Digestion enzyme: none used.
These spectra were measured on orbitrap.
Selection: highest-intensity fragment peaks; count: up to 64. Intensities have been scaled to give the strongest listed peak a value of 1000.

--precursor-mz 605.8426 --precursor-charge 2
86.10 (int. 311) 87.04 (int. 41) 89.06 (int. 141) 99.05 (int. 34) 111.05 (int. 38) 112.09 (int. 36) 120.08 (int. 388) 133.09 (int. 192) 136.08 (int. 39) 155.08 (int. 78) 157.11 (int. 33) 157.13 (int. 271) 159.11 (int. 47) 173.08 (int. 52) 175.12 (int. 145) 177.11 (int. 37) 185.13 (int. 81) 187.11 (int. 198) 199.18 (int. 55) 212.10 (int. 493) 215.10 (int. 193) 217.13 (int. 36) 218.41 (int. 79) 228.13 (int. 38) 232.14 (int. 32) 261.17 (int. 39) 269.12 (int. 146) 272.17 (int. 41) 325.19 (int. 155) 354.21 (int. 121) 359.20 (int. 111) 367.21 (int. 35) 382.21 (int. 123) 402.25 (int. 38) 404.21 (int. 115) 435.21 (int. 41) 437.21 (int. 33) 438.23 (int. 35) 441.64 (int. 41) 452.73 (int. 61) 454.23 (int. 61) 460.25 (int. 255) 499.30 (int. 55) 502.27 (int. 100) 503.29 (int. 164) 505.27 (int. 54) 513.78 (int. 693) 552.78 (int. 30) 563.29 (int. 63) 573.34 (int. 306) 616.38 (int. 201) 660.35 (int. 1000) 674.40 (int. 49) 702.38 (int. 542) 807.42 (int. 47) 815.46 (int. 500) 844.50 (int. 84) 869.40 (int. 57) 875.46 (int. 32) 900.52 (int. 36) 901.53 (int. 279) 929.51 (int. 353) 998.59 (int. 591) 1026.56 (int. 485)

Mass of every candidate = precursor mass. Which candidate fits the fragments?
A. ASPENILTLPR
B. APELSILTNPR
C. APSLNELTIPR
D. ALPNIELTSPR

Which one? D, ALPNIELTSPR.

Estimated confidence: 0.99
Identified fragments: [(86.10, "immonium L/I"), (112.09, "immonium R-NH3"), (157.11, "y1-H2O"), (157.13, "a2"), (175.12, "y1"), (185.13, "b2"), (212.10, "internal PN"), (228.13, "internal NI"), (272.17, "y2"), (325.19, "internal LPN"), (359.20, "y3"), (454.23, "internal PNIE"), (460.25, "y4"), (505.27, "y9-NH3^2"), (513.78, "y9^2"), (573.34, "y5"), (702.38, "y6"), (815.46, "y7"), (929.51, "y8"), (1026.56, "y9")]